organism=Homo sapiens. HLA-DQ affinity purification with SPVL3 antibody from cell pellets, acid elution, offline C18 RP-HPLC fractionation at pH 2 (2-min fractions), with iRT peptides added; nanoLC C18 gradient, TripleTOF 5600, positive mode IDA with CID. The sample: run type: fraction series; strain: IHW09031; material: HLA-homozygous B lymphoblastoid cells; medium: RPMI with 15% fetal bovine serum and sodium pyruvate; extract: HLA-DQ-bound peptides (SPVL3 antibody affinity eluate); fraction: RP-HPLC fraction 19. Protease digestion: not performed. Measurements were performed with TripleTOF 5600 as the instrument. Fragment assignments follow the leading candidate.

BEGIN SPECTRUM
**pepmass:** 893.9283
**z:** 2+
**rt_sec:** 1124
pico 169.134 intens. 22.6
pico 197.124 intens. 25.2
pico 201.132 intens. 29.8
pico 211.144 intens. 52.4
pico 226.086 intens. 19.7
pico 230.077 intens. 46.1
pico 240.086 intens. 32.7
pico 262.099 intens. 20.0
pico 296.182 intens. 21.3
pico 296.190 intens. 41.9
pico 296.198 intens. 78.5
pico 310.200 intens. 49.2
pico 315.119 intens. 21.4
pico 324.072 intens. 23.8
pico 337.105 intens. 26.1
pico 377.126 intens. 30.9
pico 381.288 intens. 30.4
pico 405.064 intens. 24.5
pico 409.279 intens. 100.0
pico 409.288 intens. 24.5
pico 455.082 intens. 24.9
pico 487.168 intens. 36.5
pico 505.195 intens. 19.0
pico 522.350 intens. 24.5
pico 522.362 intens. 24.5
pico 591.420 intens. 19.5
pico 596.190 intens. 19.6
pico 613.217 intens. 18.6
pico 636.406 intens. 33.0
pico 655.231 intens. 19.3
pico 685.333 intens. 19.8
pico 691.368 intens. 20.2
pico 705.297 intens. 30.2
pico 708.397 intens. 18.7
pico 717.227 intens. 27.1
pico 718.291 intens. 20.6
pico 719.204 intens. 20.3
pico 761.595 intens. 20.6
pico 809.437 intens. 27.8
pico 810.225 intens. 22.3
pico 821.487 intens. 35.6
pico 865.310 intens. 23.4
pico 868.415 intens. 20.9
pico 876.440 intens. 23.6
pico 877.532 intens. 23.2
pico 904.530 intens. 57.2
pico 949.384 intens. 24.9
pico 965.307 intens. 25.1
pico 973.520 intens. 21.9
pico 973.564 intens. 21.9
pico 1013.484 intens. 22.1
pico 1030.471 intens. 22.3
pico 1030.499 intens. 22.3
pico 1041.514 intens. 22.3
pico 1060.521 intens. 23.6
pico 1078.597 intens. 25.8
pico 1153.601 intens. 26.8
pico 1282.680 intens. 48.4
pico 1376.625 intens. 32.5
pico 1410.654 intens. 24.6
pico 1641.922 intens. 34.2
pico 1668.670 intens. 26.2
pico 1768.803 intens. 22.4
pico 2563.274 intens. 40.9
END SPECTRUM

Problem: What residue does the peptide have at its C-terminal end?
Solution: Glutamate (E)

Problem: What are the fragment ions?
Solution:
| m/z | ion |
|---|---|
| 262.099 | y2 +NE |
| 377.126 | y3 +D |
| 505.195 | y4 +Q |
| 865.310 | y8 |
| 211.144 | b2 +LP |
| 409.279 | b4 +VV |
| 522.362 | b5 +I |
| 636.406 | b6 +N |
| 821.487 | b9 +GGA |
| 1153.601 | b13 |
| 1282.680 | b14 +E |
| 487.168 | y4-H2O |
| 904.530 | b10-H2O |
| 1078.597 | b12-H2O |
| 381.288 | a4 |
| 296.198 | int PVV |

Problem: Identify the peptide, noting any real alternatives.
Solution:
1. LPVVINGGATSSGEQDNE	99%

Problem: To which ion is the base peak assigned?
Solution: At m/z 409.279 the ion is b4, which denotes the first 4 residues (LPVV), charge 1+.

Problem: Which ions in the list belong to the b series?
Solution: b2, b4, b5, b6, b9, b13 and b14.